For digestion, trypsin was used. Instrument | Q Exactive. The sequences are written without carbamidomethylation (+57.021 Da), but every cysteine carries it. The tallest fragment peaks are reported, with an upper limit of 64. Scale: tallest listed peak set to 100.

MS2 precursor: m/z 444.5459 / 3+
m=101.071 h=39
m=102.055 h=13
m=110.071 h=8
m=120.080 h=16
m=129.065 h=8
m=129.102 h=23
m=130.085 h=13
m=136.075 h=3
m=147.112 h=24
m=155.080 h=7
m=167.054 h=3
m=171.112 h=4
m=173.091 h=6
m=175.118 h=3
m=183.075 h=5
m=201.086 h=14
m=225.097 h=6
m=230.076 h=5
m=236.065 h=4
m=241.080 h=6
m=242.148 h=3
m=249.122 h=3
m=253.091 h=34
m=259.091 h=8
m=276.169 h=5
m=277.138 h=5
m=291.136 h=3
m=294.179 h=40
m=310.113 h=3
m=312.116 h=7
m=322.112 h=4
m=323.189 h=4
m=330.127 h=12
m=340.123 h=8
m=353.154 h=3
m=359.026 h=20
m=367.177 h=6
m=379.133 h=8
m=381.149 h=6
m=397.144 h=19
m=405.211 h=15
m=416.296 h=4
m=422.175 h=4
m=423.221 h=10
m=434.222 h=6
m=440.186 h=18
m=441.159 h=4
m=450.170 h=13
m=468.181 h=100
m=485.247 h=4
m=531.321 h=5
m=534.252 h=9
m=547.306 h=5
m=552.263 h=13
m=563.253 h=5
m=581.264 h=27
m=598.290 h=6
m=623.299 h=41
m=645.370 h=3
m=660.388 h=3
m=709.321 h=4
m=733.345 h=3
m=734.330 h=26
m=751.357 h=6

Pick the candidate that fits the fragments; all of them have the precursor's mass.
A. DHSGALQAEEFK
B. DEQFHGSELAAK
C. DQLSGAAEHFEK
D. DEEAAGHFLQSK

Selected: A, DHSGALQAEEFK. Matching the b and y ions to the spectrum gives 13 for A, 2 for B, 2 for C and 1 for D.

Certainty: 0.99
Fragment matches: 101.071 = imm. Q, 102.055 = imm. E, 110.071 = imm. H, 120.080 = imm. F, 129.065 = int. GA, 129.102 = y1-18, 130.085 = y1-17, 147.112 = y1, 173.091 = int. AE-28, 183.075 = int. AE-18, 201.086 = int. AE, 225.097 = a2, 241.080 = int. EE-18, 242.148 = int. LQ, 253.091 = b2, 259.091 = int. EE, 276.169 = y2-18, 291.136 = b6^2, 294.179 = y2, 312.116 = int. AEE-18, 322.112 = b3-18, 330.127 = int. AEE, 340.123 = b3, 353.154 = int. HSGA, 367.177 = y6-18^2, 379.133 = b4-18, 397.144 = b4, 405.211 = y3-18, 423.221 = y3, 440.186 = a5, 450.170 = b5-18, 468.181 = b5, 534.252 = y4-18, 552.263 = y4, 563.253 = b6-18, 581.264 = b6, 623.299 = y5, 709.321 = b7, 733.345 = y6-18, 734.330 = y6-17, 751.357 = y6